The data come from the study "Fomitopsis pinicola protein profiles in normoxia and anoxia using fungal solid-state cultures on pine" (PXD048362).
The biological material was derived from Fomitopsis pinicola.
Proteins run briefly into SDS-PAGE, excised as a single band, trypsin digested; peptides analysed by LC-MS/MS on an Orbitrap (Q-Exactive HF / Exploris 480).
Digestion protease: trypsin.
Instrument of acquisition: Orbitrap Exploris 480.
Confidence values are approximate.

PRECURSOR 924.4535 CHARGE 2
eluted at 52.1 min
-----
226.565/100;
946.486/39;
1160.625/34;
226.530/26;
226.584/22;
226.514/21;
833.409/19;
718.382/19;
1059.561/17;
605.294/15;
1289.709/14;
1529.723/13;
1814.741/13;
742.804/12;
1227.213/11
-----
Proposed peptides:
1. SGSSGPSGATIIDIEQNSK - highly likely
Mods: none; Molecular formula: C75H126N22O32; Calculated monoisotopic mass: 1846.8908 Da; Precursor error: +0.9 ppm; Matched intensity: 38%; Specificity: one end was not made by the enzyme; Residues whose order the peaks leave open: S1-A9, E15-K19
Matched peaks:
605.294,y5
718.382,y6
833.409,y7
946.486,y8
1059.561,y9
1160.625,y10